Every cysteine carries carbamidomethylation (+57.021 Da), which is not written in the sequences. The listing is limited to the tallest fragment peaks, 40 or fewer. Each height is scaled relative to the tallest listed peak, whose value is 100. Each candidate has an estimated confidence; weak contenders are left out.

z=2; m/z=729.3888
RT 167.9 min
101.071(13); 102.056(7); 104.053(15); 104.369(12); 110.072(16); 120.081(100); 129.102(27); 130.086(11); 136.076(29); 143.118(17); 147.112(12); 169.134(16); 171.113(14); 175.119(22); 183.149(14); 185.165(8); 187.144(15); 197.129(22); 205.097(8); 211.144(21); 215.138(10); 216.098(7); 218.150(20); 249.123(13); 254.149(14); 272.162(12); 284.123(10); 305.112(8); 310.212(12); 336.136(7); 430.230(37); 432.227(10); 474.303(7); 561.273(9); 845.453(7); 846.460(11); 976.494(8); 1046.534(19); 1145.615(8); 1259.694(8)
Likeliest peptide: AVTLEALQAMPDAK (0.90)
Precursor error: +2.4 ppm; Matched intensity: 34%; Cleavages seen: 6 of 13; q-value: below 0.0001; Protein match: tRNA pseudouridine synthase B (truB, P65853); Position in protein: 214-227; Protein's organism: Bordetella bronchiseptica; Stretches of unproven order: A1-V2, L4-A9, P11-D12
Fragment annotation: 147.112 is y1 | 218.150 is y2 | 430.230 is y4 | 561.273 is y5 | 171.113 is b2 | 272.162 is b3 | 129.102 is y1-H2O | 130.086 is y1-NH3 | 254.149 is b3-H2O | 143.118 is a2 | 284.123 is PDA internal | 101.071 is Q immonium | 102.056 is E immonium | 104.053 is M immonium

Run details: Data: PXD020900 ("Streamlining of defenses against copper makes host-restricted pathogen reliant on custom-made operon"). In terms of species, the sample is from Bordetella bronchiseptica. Experimental condition: material: cells; medium: Stainer-Scholte medium. Proteolytic enzyme: trypsin. The instrument was Q Exactive.